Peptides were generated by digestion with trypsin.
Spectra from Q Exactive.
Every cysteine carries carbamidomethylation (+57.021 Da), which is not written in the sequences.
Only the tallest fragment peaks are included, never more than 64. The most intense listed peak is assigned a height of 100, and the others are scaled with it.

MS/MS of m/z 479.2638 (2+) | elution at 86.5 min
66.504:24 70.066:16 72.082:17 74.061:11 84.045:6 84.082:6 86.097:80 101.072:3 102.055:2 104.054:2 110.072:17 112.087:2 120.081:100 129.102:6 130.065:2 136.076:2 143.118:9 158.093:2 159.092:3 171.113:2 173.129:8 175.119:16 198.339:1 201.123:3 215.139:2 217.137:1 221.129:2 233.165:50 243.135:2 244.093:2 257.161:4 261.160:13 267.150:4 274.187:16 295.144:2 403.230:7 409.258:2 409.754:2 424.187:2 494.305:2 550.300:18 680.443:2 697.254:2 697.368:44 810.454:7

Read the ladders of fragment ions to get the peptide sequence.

In neutral form, the 2+ precursor at m/z 479.2638 has a mass of 956.513 Da.

From a start of water plus a proton (19.018), the y ions read from the C-terminal end:
y1 175.119: +156.101 = R
y2 274.187: +99.068 = V
y3 403.230: +129.043 = E
y4 550.300: +147.070 = F
y5 697.368: +147.068 = F
y6 810.454: +113.086 = L/I
Last y ion to MH+: 147.07 = F

Record: peptide FLFFEVR, matched; mass 956.512 Da, calculated. These steps cannot tell L from I.

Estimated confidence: high, 99%
Peak assignments: 72.082 (imm V) | 84.045 (imm E-H2O) | 86.097 (imm L/I) | 102.055 (imm E) | 112.087 (imm R-NH3) | 120.081 (imm F) | 158.093 (y1-NH3) | 175.119 (y1) | 233.165 (a2) | 257.161 (y2-NH3) | 261.160 (b2) | 267.150 (internal FF-CO) | 274.187 (y2) | 295.144 (internal FF) | 403.230 (y3) | 424.187 (internal FFE) | 550.300 (y4) | 697.368 (y5) | 810.454 (y6)